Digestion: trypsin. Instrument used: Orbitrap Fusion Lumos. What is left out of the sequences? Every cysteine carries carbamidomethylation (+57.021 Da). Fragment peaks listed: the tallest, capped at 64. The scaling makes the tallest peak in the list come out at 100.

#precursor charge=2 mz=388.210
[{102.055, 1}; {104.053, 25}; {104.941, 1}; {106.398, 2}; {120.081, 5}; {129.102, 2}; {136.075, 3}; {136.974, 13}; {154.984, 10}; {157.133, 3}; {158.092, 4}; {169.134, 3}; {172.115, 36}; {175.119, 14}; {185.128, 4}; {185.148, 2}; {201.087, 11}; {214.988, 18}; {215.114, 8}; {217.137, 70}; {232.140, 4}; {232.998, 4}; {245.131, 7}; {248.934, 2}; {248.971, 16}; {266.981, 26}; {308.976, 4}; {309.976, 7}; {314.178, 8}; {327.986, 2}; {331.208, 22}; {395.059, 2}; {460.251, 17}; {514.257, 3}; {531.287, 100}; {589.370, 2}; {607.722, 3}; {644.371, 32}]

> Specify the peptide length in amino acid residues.
Peptide length = 7 residues.

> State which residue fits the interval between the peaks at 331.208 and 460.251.
Between the peaks lies a gap of 129.043, matching glutamate (E), for which the residue mass is 129.043.

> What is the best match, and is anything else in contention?
MLAEVGR
Confidence: 99%

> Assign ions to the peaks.
imm E = 102.06 | imm M = 104.05 | internal-LA-CO = 157.13 | y1-NH3 = 158.09 | y1 = 175.12 | internal-LA = 185.13 | internal-AE = 201.09 | y2-NH3 = 215.11 | a2 = 217.14 | y2 = 232.14 | b2 = 245.13 | y3-NH3 = 314.18 | y3 = 331.21 | y4 = 460.25 | y5-NH3 = 514.26 | y5 = 531.29 | y6 = 644.37

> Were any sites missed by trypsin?
No, none.

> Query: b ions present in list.
b2.

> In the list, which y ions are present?
y1, y2, y3, y4, y5 and y6.